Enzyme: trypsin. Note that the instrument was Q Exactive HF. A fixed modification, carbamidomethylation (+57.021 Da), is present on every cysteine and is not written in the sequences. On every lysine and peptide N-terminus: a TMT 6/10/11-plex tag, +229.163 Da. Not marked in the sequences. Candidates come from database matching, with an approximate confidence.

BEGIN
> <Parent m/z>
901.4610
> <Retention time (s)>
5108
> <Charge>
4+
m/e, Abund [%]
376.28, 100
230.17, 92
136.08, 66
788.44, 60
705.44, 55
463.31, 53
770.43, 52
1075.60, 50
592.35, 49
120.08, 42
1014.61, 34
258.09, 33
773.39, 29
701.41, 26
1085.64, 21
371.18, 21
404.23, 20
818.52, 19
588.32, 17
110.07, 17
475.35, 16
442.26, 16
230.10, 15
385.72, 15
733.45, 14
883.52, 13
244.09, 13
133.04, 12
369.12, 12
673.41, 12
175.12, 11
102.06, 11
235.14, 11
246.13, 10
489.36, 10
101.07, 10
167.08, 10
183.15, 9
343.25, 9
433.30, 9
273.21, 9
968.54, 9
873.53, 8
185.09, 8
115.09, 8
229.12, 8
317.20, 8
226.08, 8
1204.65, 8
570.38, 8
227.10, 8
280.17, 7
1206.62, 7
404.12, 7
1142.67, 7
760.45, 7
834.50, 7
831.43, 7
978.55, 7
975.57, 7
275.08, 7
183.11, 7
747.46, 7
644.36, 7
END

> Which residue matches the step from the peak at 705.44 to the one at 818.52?
The gap equals 113.08 and corresponds to leucine or isoleucine (L/I), which has a residue mass of 113.08.

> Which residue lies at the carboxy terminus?
It is lysine (K).

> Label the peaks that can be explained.
- 101.07: imm. Q
- 102.06: imm. E
- 133.04: imm. C(cam)
- 136.08: imm. Y
- 167.08: internal SP-H2O
- 185.09: internal SP
- 226.08: internal NE-H2O
- 227.10: internal EP
- 229.12: internal VE
- 230.10: internal PC-CO
- 230.17: cleaved tag
- 244.09: internal NE
- 258.09: internal PC
- 275.08: internal CN
- 317.20: b1
- 371.18: internal PCI
- 376.28: y1
- 404.12: internal CNE
- 404.23: b2
- 463.31: y2
- 588.32: b4
- 592.35: y3
- 673.41: a5
- 701.41: b5
- 705.44: y4
- 770.43: b6-H2O
- 788.44: b6
- 818.52: y5
- 883.52: b7-H2O
- 978.55: y6
- 1014.61: b8
- 1075.60: y7
- 1085.64: b9
- 1142.67: b10
- 1204.65: y8

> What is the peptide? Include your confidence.
SSPSLSILAGGQCNESVGYYVEPCIIESK - 0.99
Apparently also in the isolation window: GILGYTEDQVVSCDFNSNSHSSTFDAGAGIALNDNFVK, charge 5, m/z 902.44; its peaks: y2 475.35, b4 570.38, b5 733.45, b6 834.50, b9 1206.62